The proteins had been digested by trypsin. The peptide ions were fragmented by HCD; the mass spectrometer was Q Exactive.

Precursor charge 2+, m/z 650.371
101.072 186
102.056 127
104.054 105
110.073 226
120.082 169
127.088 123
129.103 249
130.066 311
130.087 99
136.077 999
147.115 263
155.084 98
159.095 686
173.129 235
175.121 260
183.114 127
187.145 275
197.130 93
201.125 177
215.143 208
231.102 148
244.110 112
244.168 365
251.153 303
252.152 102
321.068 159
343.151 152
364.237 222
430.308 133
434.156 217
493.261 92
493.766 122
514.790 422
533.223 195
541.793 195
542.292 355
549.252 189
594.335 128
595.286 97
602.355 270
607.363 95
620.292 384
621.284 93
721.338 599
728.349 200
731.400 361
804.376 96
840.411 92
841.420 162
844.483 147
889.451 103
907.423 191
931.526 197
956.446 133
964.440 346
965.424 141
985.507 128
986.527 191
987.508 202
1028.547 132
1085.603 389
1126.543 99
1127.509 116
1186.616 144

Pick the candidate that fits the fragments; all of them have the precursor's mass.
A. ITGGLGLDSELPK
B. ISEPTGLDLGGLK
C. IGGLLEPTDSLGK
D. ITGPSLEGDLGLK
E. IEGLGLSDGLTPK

D

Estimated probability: 99%
Peak assignments:
immonium E	102.056
y1-H2O	129.103
y1-NH3	130.087
y1	147.115
a2	187.145
b2-H2O	197.130
b2	215.143
a3	244.168
y4	430.308
y10^2	514.790
y6	602.355
y7	731.400
y8	844.483
y9	931.526
y10	1028.547
y11	1085.603
y12	1186.616